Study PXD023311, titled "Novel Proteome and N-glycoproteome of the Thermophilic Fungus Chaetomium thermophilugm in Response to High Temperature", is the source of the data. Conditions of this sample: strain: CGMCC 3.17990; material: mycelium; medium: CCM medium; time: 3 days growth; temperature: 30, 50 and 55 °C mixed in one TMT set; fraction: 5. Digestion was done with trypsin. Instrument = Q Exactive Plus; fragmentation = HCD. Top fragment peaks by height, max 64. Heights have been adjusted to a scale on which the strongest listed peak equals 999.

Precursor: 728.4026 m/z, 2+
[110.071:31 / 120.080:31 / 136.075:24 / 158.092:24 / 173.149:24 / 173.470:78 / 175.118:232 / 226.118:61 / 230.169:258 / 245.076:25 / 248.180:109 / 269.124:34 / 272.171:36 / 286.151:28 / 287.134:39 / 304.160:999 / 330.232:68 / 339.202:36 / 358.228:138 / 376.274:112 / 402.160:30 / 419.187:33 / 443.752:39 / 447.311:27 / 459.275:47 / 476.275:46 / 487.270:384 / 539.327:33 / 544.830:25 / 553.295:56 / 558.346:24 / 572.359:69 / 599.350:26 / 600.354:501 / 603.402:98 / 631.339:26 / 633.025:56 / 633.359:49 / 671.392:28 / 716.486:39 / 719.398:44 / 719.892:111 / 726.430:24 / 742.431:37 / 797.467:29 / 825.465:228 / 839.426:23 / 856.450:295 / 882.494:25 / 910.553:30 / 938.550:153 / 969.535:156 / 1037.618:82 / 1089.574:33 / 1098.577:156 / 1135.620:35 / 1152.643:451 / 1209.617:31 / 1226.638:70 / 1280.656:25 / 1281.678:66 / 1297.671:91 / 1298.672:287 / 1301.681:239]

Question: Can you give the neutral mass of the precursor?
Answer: 1454.791 Da. Working: subtract the proton mass 1.00728 from the m/z, then multiply by 2.

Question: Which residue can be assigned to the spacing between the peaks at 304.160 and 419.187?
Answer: Gap of 115.027 observed, consistent with residue mass 115.027 for aspartate (D).

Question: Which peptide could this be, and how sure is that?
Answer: (tmt)-QELPQLVDER - 0.99

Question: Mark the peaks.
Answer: 158.092: y1-NH3 | 175.118: y1 | 226.118: int(PQ) | 230.169: cleaved tag | 245.076: int(DE) | 286.151: y2-H2O | 287.134: y2-NH3 | 304.160: y2 | 330.232: a1 | 339.202: int(LPQ) | 358.228: b1 | 402.160: y3-NH3 | 419.187: y3 | 459.275: a2 | 487.270: b2 | 553.295: int(PQLVD) | 572.359: a3 | 600.354: b3 | 631.339: y5 | 719.398: p-H2O^2 | 719.892: p-NH3^2 | 797.467: a5 | 825.465: b5 | 839.426: y7-NH3 | 856.450: y7 | 910.553: a6 | 938.550: b6 | 969.535: y8 | 1037.618: b7 | 1098.577: y9 | 1135.620: b8-NH3 | 1152.643: b8 | 1281.678: b9